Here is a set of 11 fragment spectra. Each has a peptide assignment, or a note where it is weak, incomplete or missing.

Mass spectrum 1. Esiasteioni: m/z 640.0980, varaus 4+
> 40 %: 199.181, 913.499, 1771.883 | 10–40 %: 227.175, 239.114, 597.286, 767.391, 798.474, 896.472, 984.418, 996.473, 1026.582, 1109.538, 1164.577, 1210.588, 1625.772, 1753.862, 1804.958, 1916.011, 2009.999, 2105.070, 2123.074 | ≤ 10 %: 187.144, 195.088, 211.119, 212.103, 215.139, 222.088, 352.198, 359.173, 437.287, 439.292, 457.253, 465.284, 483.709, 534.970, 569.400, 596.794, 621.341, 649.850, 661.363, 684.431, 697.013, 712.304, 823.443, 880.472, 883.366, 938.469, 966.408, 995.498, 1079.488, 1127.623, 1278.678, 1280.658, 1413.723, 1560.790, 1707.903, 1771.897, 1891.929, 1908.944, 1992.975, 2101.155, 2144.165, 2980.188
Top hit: not identified

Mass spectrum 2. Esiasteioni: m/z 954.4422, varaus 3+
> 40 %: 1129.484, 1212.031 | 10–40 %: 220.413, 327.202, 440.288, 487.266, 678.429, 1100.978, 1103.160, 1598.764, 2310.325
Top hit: LVNLYGPTEATVDVSDHEC(cam)ASDNPTR selected as M+1
Est. probability: 60%
Fragment matches: 487.266 y4; 1100.978 y20++; 1129.484 y21++; 327.202 b3; 440.288 b4

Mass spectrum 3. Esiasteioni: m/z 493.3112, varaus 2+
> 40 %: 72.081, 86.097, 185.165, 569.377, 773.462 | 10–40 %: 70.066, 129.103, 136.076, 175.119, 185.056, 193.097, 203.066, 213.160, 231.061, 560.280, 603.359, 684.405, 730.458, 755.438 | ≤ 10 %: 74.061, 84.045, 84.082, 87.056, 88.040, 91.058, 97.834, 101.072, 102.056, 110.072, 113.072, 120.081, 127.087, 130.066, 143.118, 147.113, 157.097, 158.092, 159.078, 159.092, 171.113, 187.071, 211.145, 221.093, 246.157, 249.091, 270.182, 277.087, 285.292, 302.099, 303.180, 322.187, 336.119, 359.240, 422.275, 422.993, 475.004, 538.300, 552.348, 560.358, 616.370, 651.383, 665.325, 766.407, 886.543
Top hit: VLGLSK(carb)VAR
Est. probability: 90%
PTMs: carbamylation on K6
Molecular formula: C43H80N14O12
Precursor error: -0.2 ppm
Matched intensity: 37%
Fragment matches: 175.119 y1; 246.157 y2; 603.359 y5; 773.462 y7; 886.543 y8; 213.160 b2; 270.182 b3; 158.092 y1-NH3; 185.165 a2; 72.081 immonium V; 86.097 immonium L/I

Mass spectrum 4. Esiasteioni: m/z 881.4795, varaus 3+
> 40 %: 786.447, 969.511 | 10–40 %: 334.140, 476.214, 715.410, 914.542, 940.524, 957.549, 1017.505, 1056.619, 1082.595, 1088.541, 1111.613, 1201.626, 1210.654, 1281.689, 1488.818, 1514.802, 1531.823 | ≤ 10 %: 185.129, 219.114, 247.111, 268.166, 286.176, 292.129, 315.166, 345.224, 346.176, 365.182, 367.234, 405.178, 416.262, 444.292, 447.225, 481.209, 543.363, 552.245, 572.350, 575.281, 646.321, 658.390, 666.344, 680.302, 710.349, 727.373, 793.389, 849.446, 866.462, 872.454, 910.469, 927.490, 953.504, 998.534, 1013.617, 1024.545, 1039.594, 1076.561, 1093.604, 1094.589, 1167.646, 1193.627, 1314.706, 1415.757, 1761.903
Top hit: AITVNGQTVNIPSYQVK(carb)AGDVVAVR
Est. probability: 90%
PTMs: carbamylation on K17
Molecular formula: C115H192N34O37
Precursor error: -0.8 ppm
Matched intensity: 42%
From protein: Small ribosomal subunit protein uS4 (rpsD, O52759)
Fragment matches: 345.224 y3; 444.292 y4; 543.363 y5; 658.390 y6; 715.410 y7; 786.447 y8; 957.549 y9; 1056.619 y10; 1531.823 y14; 185.129 b2; 286.176 b3; 998.534 b10; 1111.613 b11; 940.524 y9-NH3; 1039.594 y10-NH3; 1167.646 y11-NH3; 1514.802 y14-NH3; 268.166 b3-H2O; 367.234 b4-H2O; 1093.604 b11-H2O; 1094.589 b11-NH3; 315.166 int. TVN; 476.214 int. PSYQ; 575.281 int. PSYQV

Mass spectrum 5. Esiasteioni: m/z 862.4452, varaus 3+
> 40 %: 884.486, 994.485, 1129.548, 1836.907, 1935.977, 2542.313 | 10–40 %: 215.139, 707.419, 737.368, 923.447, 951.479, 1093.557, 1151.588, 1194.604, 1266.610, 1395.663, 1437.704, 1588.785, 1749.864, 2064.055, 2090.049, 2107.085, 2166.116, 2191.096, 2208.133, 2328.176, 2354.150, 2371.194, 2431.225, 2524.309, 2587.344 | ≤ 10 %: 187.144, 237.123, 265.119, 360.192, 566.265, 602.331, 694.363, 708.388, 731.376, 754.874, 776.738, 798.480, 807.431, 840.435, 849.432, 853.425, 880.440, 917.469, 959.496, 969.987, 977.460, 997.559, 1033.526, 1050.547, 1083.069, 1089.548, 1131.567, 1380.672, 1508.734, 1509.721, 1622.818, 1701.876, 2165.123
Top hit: LTYTK(carb)VSQLLEHPDSVEAENLR
Est. probability: 90%
PTMs: carbamylation on K5
Molecular formula: C112H181N31O39
Precursor error: +0.2 ppm
Matched intensity: 48%
Fragment matches: 602.331 y5; 731.376 y6; 917.469 y8; 1129.548 y10; 1266.610 y11; 1395.663 y12; 1508.734 y13; 754.874 y13++; 1749.864 y15; 1836.907 y16; 1935.977 y17; 2107.085 y18; 2208.133 y19; 2371.194 y20; 215.139 b2; 959.496 y17-H2O++; 2090.049 y18-NH3; 2191.096 y19-NH3; 2354.150 y20-NH3; 360.192 b3-H2O; 187.144 a2; 237.123 int. TY-CO; 265.119 int. TY

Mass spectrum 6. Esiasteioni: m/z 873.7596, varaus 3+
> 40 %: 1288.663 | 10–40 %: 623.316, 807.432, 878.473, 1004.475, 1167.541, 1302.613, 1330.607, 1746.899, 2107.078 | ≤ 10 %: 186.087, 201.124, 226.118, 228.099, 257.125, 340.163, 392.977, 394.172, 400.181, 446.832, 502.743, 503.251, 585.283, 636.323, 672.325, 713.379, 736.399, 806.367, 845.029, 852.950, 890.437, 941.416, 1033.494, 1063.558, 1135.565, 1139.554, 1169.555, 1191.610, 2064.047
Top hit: LRDDATFANYYPGANAAALGYVER selected as M+1
Est. probability: 90%
PTMs: none
Molecular formula: C117H172N32O37
Matched intensity: 78%
Fragment matches: 623.316 y5; 736.399 y6; 807.432 y7; 878.473 y8; 1063.558 y10; 1191.610 y12; 1288.663 y13; 672.325 b6; 890.437 b8; 1004.475 b9; 502.743 b9++; 1167.541 b10; 1330.607 b11; 636.323 y13-NH3++; 1139.554 a10; 1302.613 a11; 186.087 int. AN; 226.118 int. PGA; 257.125 int. ANA; 340.163 int. PGAN

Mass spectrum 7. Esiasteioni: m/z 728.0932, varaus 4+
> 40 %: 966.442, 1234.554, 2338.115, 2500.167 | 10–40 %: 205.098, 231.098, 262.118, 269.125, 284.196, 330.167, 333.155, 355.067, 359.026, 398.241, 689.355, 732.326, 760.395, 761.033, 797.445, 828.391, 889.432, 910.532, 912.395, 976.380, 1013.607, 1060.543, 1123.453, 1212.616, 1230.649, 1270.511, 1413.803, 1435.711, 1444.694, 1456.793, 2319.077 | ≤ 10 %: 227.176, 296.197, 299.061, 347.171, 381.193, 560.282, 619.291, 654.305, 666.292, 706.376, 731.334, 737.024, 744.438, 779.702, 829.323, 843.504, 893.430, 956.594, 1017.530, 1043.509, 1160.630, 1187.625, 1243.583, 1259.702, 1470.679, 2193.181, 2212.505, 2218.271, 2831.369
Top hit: GFGFYGAGSNAAHNLPLPGNPHNDEQAR selected as M+1
Est. probability: 90%
PTMs: none
Molecular formula: C127H182N40O40
Matched intensity: 33%
Fragment matches: 732.326 y6; 966.442 y8; 1234.554 y11; 1444.694 y13; 737.024 y21+++; 779.702 y23+++; 2500.167 y24; 205.098 b2; 262.118 b3; 2319.077 y23-H2O; 269.125 int. PGN

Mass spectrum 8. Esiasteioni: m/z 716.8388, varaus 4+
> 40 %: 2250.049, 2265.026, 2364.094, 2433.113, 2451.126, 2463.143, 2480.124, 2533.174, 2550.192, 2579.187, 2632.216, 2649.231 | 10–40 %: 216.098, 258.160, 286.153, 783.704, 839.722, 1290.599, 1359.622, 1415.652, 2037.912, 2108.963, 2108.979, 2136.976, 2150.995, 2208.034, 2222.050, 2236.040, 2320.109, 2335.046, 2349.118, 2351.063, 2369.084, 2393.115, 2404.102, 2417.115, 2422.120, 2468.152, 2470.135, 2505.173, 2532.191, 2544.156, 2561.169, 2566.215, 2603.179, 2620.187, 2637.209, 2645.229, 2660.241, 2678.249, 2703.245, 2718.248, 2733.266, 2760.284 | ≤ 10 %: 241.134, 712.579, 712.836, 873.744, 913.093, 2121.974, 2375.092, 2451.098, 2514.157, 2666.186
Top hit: no reliable match

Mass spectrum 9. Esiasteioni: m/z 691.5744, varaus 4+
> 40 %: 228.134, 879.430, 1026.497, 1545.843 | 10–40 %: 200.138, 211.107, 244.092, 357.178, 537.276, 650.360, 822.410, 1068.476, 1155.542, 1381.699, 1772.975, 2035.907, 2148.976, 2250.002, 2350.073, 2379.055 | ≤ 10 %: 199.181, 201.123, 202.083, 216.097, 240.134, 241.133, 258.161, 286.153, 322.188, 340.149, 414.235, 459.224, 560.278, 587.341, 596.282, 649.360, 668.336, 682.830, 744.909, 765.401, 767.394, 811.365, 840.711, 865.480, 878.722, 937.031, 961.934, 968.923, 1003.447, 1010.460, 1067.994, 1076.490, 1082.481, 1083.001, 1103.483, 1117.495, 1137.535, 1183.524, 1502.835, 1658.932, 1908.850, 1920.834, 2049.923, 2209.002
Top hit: none found

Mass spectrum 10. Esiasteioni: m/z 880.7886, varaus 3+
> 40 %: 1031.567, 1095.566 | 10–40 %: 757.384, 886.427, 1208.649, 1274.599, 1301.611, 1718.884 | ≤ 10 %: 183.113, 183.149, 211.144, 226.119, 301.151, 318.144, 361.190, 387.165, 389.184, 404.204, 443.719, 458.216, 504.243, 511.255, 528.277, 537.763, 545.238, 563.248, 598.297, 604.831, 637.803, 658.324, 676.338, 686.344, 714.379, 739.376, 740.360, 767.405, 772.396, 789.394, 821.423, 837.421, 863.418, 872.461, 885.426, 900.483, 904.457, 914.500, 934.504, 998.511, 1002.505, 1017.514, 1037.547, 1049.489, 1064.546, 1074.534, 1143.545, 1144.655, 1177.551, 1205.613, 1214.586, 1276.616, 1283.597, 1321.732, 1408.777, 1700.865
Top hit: K(carb)EGAVSAAPYGSASILPITWM(ox)YIR
Est. probability: 50%
Not ruled out: (carb)-KEGAVSAAPYGSASILPITWM(ox)YIR 40%
From protein: Glycine dehydrogenase (decarboxylating) 1 (gcvP1, Q9I137)
Fragment matches (top candidate): 598.297 y4; 885.426 y6; 998.511 y7; 1095.566 y8; 1208.649 y9; 604.831 y9++; 1321.732 y10; 1408.777 y11; 301.151 b2; 528.277 b5; 686.344 b7; 757.384 b8; 1074.534 b11; 537.763 b11++; 1031.567 y8-CH4SO; 1144.655 y9-CH4SO; 511.255 b5-NH3; 739.376 b8-H2O; 740.360 b8-NH3; 837.421 b9-NH3; 1143.545 b12-H2O; 1214.586 b13-H2O; 1301.611 b14-H2O; 183.149 int. LP-CO; 211.144 int. LP; 318.144 int. PYG; 389.184 int. APYG; 563.248 int. PYGSAS

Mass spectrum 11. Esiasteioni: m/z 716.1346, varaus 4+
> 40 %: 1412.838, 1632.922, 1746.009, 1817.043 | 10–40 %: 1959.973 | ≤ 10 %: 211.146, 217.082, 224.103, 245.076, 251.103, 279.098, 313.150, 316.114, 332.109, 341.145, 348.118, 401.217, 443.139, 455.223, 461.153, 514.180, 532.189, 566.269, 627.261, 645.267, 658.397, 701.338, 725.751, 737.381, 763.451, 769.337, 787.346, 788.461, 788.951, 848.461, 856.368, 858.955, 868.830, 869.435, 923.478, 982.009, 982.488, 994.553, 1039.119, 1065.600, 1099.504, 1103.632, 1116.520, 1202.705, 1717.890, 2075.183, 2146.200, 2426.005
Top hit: SEDEALAASK(carb)AIGYPLVVRPSYVLGGR
Est. probability: 90%
PTMs: carbamylation on K10
Molecular formula: C127H205N35O40
Precursor error: +0.3 ppm
Matched intensity: 81%
From protein: Carbamoyl phosphate synthase large chain (carB, P38100)
Fragment matches: 848.461 y8; 1103.632 y10; 1202.705 y11; 658.397 y12++; 1412.838 y13; 788.461 y14++; 1632.922 y15; 1746.009 y16; 1817.043 y17; 2075.183 y19; 2146.200 y20; 217.082 b2; 332.109 b3; 461.153 b4; 532.189 b5; 645.267 b6; 787.346 b8; 1116.520 b11; 443.139 b4-H2O; 514.180 b5-H2O; 627.261 b6-H2O; 769.337 b8-H2O; 856.368 b9-H2O; 211.146 int. PL; 245.076 int. ED; 251.103 int. SY; 316.114 int. DEA; 401.217 int. AASK(carb)

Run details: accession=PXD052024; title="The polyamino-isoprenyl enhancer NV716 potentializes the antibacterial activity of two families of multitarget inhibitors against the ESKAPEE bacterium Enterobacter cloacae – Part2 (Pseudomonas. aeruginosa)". Organism: Pseudomonas aeruginosa BWHPSA046. Proteins were cut into peptides with trypsin. The mass spectrometer used for acquisition was Q Exactive Plus. Fragment m/z values are singly charged equivalents where a charge could be assigned, and as recorded otherwise.